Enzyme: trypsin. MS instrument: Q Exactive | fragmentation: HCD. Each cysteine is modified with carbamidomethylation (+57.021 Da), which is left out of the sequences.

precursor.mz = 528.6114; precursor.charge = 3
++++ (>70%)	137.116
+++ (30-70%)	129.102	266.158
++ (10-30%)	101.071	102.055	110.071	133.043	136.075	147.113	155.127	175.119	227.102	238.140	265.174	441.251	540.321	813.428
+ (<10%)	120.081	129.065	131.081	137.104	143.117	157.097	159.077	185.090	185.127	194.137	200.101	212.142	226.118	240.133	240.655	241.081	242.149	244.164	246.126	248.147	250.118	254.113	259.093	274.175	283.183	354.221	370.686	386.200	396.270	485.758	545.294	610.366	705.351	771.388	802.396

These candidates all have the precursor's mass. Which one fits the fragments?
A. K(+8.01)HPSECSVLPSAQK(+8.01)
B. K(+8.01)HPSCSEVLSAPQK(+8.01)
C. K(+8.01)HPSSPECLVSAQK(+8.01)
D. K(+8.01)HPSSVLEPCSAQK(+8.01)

The answer is C.

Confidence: 99%
Annotated peaks: 155.127 [y1] | 283.183 [y2] | 354.221 [y3] | 441.251 [y4] | 540.321 [y5] | 813.428 [y7] | 274.175 [b2] | 545.294 [b5] | 771.388 [b7] | 386.200 [b7++] | 137.116 [y1-H2O] | 265.174 [y2-H2O] | 266.158 [y2-NH3] | 101.071 [imm. Q] | 102.055 [imm. E] | 110.071 [imm. H] | 133.043 [imm. C(cam)]